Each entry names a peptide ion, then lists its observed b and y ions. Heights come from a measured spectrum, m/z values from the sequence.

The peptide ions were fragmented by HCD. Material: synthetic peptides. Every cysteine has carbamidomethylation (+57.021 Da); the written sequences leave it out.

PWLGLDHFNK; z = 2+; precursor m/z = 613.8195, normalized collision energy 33
147.1128	51.4 [y1]
261.1557	17.3 [y2]
284.1393	100.0 [b2]
397.2234	7.5 [b3]
408.2242	10.9 [y3]
545.2831	32.0 [y4]
565.2931	5.5 [y9++]
660.3100	11.9 [y5]
773.3940	8.5 [y6]
830.4155	61.4 [y7]
943.4996	71.0 [y8]
966.4832	7.5 [b8]
1129.5789	32.2 [y9]

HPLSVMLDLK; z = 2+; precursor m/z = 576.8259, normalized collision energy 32
147.1128	70.8 [y1]
235.1190	48.0 [b2]
260.1969	100.0 [y2]
310.1778	1.3 [y5++]
348.2030	4.8 [b3]
375.2238	11.0 [y3]
389.7177	0.2 [b7++]
435.2350	2.1 [b4]
447.2311	0.7 [b8++]
488.3079	5.2 [y4]
508.2964	20.2 [y9++]
534.3035	6.4 [b5]
619.3484	4.4 [y5]
665.3439	2.1 [b6]
718.4167	5.4 [y6]
778.4280	2.1 [b7]
805.4488	26.7 [y7]
893.4550	20.9 [b8]
918.5328	13.9 [y8]
1006.5390	2.5 [b9]
1015.5856	33.9 [y9]

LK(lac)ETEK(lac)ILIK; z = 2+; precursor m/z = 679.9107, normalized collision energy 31
147.1128	54.3 [y1]
260.1969	36.8 [y2]
314.2074	90.7 [b2]
373.2809	22.0 [y3]
437.2318	3.7 [b6++]
443.2500	32.9 [b3]
458.7893	0.5 [y7++]
486.3650	15.3 [y4]
493.7739	1.5 [b7++]
544.2977	13.9 [b4]
623.3687	25.0 [y9++]
673.3403	22.1 [b5]
686.4811	18.1 [y5]
815.5237	10.3 [y6]
873.4564	9.7 [b6]
916.5714	60.9 [y7]
986.5405	4.0 [b7]
1045.6140	100.0 [y8]
1099.6245	6.6 [b8]
1212.7086	1.2 [b9]
1245.7301	5.7 [y9]

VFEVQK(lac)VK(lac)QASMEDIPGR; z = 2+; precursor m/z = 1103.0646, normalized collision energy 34
175.1190	26.0 [y1]
232.1404	4.5 [y2]
247.1441	31.6 [b2]
329.1932	100.0 [y3]
376.1867	33.7 [b3]
442.2773	48.3 [y4]
475.2551	9.5 [b4]
557.3042	15.0 [y5]
603.3137	4.3 [b5]
686.3468	12.8 [y6]
803.4298	17.7 [b6]
817.3873	7.1 [y7]
902.4982	6.3 [b7]
904.4193	22.4 [y8]
975.4564	31.1 [y9]
1102.6143	3.5 [b8]
1301.7100	3.7 [b10]
1303.6311	55.2 [y11]
1402.6995	39.0 [y12]
1602.8156	18.2 [y13]
1730.8741	11.5 [y14]

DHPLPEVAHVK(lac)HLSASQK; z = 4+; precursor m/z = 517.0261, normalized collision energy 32
147.1128	14.5 [y1]
253.0931	100.0 [b2]
260.6399	0.4 [y5++]
275.1714	2.2 [y2]
280.6450	2.2 [b5++]
317.1819	1.6 [y6++]
350.1459	3.1 [b3]
362.2034	4.8 [y3]
385.7114	2.4 [y7++]
394.7005	0.3 [b7++]
402.8912	3.0 [y10+++]
426.5702	2.1 [y11+++]
430.2191	0.5 [b8++]
433.2405	5.5 [y4]
459.5930	3.7 [y12+++]
463.2299	9.4 [b4]
478.2492	3.5 [b12+++]
485.7694	4.2 [y8++]
502.6072	0.3 [y13+++]
515.9439	1.3 [b13+++]
520.2725	19.0 [y5]
534.9581	22.7 [y14+++]
544.9546	1.0 [b14+++]
548.2827	2.9 [b10++]
568.6337	1.0 [b15+++]
572.6528	4.1 [y15+++]
597.6443	1.2 [b16+++]
603.8331	8.7 [y10++]
605.0037	1.9 [y16+++]
633.3566	7.3 [y6]
639.3517	9.1 [y11++]
648.3408	1.8 [b11++]
688.8859	7.1 [y12++]
689.3253	13.6 [b6]
716.8702	2.8 [b12++]
753.4072	6.0 [y13++]
770.4155	6.4 [y7]
773.4122	1.6 [b13++]
788.3937	5.5 [b7]
801.9335	53.7 [y14++]
852.4468	1.6 [b15++]
858.4756	2.2 [y15++]
859.4308	1.6 [b8]
895.9628	0.7 [b16++]
970.5316	7.4 [y8]
996.4897	0.2 [b9]
1069.6000	4.0 [y9]
1206.6589	1.6 [y10]
1277.6960	1.0 [y11]
1295.6743	0.8 [b11]
1376.7645	0.5 [y12]

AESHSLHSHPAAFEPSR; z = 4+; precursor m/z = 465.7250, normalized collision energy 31
175.1190	46.2 [y1]
180.1055	18.7 [y3++]
201.0870	11.4 [b2]
262.1510	13.8 [y2]
288.1190	2.5 [b3]
313.1506	1.0 [b6++]
359.2037	100.0 [y3]
385.5161	8.4 [b11+++]
389.1981	2.1 [y7++]
425.1779	1.3 [b4]
437.7245	10.8 [y8++]
450.2301	1.5 [y12+++]
488.2463	18.8 [y4]
493.7256	32.8 [b9++]
512.2100	0.6 [b5]
524.9271	1.8 [y14+++]
542.2520	8.3 [b10++]
549.7700	1.4 [y10++]
553.9377	5.8 [y15+++]
577.7705	30.8 [b11++]
596.9519	7.8 [y16+++]
613.2891	54.6 [b12++]
618.2994	2.3 [y11++]
625.2940	4.5 [b6]
635.3148	17.2 [y5]
686.8233	8.0 [b13++]
706.3519	21.0 [y6]
718.3575	2.5 [y13++]
751.3445	3.5 [b14++]
762.3529	1.9 [b7]
777.3890	1.0 [y7]
849.3849	0.9 [b8]
874.4418	7.6 [y8]
986.4438	7.3 [b9]
1011.5007	0.3 [y9]
1098.5327	1.2 [y10]

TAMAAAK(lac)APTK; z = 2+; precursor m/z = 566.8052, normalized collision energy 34
147.1128	14.4 [y1]
173.0921	67.8 [b2]
248.1605	6.2 [y2]
304.1326	27.9 [b3]
344.2054	3.5 [y6++]
345.2133	89.9 [y3]
375.1697	7.1 [b4]
379.7240	3.1 [y7++]
415.2425	3.3 [y8++]
416.2504	44.9 [y4]
446.2068	2.6 [b5]
480.7628	2.2 [y9++]
616.3665	29.7 [y5]
687.4036	59.3 [y6]
758.4407	100.0 [y7]
829.4778	99.2 [y8]
960.5182	42.9 [y9]
1031.5554	4.0 [y10]